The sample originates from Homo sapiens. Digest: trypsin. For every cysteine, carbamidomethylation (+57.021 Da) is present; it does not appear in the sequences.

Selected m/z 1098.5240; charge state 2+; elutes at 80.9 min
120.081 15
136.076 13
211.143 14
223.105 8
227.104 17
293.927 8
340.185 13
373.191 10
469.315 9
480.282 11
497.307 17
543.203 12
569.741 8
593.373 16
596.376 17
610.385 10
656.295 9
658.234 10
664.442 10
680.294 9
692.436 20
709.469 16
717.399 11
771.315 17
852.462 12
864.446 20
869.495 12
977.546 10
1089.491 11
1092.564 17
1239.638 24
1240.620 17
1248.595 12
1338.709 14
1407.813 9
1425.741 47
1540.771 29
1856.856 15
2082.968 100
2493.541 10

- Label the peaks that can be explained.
  717.40 [y7], 864.45 [y8 +F], 977.55 [y9 +I], 1092.56 [y10 +D], 1239.64 [y11 +F], 1338.71 [y12 +V], 1425.74 [y13 +S], 1540.77 [y14 +N[+0.9840]], 1856.86 [y18], 2082.97 [y20 +PE], 211.14 [b2 +IP], 340.19 [b3 +E], 656.30 [b7], 771.32 [b8 +N[+0.9840]], 227.10 [PE internal], 543.20 [PESGGD internal], 120.08 [immonium F]

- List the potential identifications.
  IPESGGDN[+0.9840]SVFDIFELTGAAR
Conf.: 99%

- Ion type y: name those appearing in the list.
  y7, y8, y9, y10, y11, y12, y13, y14, y18 and y20.

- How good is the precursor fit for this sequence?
  The deviation from the calculated m/z of 1098.5264 is -2.2 ppm.